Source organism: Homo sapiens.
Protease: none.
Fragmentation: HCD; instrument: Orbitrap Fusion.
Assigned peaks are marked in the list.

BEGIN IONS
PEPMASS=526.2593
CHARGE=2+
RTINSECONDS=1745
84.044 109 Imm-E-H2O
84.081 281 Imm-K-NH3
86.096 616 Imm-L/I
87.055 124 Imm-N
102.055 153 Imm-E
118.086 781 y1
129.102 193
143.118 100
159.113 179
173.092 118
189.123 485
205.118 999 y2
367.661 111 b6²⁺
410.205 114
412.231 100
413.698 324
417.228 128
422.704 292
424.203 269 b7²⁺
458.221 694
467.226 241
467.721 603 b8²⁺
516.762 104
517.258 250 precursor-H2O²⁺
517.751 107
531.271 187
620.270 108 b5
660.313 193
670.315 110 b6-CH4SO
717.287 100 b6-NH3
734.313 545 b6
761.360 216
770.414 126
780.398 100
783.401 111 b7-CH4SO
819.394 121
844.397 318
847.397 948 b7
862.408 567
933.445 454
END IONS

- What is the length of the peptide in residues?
  9 amino acid residues.

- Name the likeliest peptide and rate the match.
  KM(ox)SQENISV, near certain
Likely interfering peptide: RLM(ox)NETTAV, charge 2, m/z 525.77; its peaks: 189.123 y2; 417.228 b3; 531.271 b4; 660.313 b5; 761.360 b6; 862.408 b7; 933.445 b8